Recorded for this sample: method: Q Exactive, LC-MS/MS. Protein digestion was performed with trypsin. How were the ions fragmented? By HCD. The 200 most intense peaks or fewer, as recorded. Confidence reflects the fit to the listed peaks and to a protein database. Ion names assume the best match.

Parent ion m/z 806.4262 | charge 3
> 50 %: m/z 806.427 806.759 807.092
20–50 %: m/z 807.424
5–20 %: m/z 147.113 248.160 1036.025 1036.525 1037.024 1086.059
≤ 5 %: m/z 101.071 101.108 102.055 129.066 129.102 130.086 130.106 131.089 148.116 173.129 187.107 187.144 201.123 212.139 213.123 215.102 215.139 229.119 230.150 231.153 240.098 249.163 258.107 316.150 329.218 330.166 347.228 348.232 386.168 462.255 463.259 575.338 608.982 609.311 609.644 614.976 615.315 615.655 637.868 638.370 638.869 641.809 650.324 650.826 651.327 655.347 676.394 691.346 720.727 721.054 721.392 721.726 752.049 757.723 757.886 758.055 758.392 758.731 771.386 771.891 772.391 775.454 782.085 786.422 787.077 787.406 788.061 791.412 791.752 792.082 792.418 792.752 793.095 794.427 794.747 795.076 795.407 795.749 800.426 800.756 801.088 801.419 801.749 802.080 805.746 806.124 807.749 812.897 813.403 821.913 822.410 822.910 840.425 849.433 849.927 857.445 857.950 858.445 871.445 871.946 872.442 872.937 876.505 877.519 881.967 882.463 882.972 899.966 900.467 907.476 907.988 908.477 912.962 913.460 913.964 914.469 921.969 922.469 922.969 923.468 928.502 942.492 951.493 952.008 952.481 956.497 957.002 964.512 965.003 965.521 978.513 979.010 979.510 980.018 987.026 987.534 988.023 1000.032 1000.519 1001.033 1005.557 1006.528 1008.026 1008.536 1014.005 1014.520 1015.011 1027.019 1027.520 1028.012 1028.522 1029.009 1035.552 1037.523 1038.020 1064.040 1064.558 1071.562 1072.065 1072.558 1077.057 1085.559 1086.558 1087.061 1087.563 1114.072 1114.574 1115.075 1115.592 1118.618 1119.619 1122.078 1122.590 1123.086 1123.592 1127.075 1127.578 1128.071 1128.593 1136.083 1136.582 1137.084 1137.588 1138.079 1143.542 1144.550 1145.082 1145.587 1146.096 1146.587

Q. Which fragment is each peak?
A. [(147.113, "y1"), (248.160, "y2"), (347.228, "y3"), (462.255, "y4"), (575.338, "y5"), (676.394, "y6"), (775.454, "y7"), (876.505, "y8"), (1005.557, "y9"), (1118.618, "y10"), (637.868, "y11 2+"), (881.967, "y16 2+"), (720.727, "y19 3+"), (129.066, "b2"), (258.107, "b3"), (386.168, "b4"), (655.347, "b6"), (840.425, "b8"), (1143.542, "b11"), (650.324, "b12 2+"), (771.386, "b14 2+"), (821.913, "b15 2+"), (871.445, "b16 2+"), (921.969, "b17 2+"), (978.513, "b18 2+"), (1036.025, "b19 2+"), (1085.559, "b20 2+"), (1136.083, "b21 2+"), (129.102, "y1-H2O"), (130.086, "y1-NH3"), (230.150, "y2-H2O"), (329.218, "y3-H2O"), (987.534, "y9-H2O"), (951.493, "y17-NH3 2+"), (240.098, "b3-H2O"), (641.809, "b12-NH3 2+"), (812.897, "b15-H2O 2+"), (813.403, "b15-NH3 2+"), (912.962, "b17-H2O 2+"), (913.460, "b17-NH3 2+"), (1027.019, "b19-H2O 2+"), (1027.520, "b19-NH3 2+"), (1077.057, "b20-NH3 2+"), (1127.075, "b21-H2O 2+"), (101.071, "a2"), (800.426, "parent-H2O 3+"), (800.756, "parent-NH3 3+"), (806.427, "parent 3+"), (173.129, "internal TV-CO"), (187.107, "internal DV-CO"), (187.144, "internal TL-CO"), (201.123, "internal TV"), (215.102, "internal DV"), (215.139, "internal TL"), (229.119, "internal LD"), (316.150, "internal DVT"), (330.166, "internal ETV"), (101.108, "immonium K"), (102.055, "immonium E"), (130.106, "y1-H2O isotope"), (131.089, "y1-NH3 isotope"), (148.116, "y1 isotope"), (231.153, "y2-H2O isotope"), (249.163, "y2 isotope"), (348.232, "y3 isotope"), (463.259, "y4 isotope"), (638.370, "y11 2+ isotope"), (638.869, "y11 2+ 2nd isotope"), (650.826, "b12 2+ isotope"), (651.327, "b12 2+ 2nd isotope"), (771.891, "b14 2+ isotope"), (772.391, "b14 2+ 2nd isotope"), (801.088, "parent-NH3 3+ isotope"), (801.419, "parent-NH3 3+ 2nd isotope"), (801.749, "parent-NH3 3+ 3rd isotope"), (806.759, "parent 3+ isotope"), (807.092, "parent 3+ 2nd isotope"), (807.424, "parent 3+ 3rd isotope"), (822.410, "b15 2+ isotope"), (822.910, "b15 2+ 2nd isotope"), (871.946, "b16 2+ isotope"), (872.442, "b16 2+ 2nd isotope"), (872.937, "b16 2+ 3rd isotope"), (882.463, "y16 2+ isotope"), (882.972, "y16 2+ 2nd isotope"), (913.964, "b17-NH3 2+ isotope"), (914.469, "b17-NH3 2+ 2nd isotope"), (922.469, "b17 2+ isotope"), (922.969, "b17 2+ 2nd isotope"), (923.468, "b17 2+ 3rd isotope"), (979.010, "b18 2+ isotope"), (979.510, "b18 2+ 2nd isotope"), (980.018, "b18 2+ 3rd isotope"), (1036.525, "b19 2+ isotope"), (1037.024, "b19 2+ 2nd isotope"), (1037.523, "b19 2+ 3rd isotope"), (1086.059, "b20 2+ isotope"), (1086.558, "b20 2+ 2nd isotope"), (1087.061, "b20 2+ 3rd isotope"), (1119.619, "y10 isotope"), (1127.578, "b21-H2O 2+ isotope"), (1128.071, "b21-H2O 2+ 2nd isotope"), (1136.582, "b21 2+ isotope"), (1137.084, "b21 2+ 2nd isotope"), (1137.588, "b21 2+ 3rd isotope"), (1144.550, "b11 isotope")]

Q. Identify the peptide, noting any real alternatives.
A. GAEQLRGQTSDRLETVTLDVTK
Match confidence: secure
Next best: none found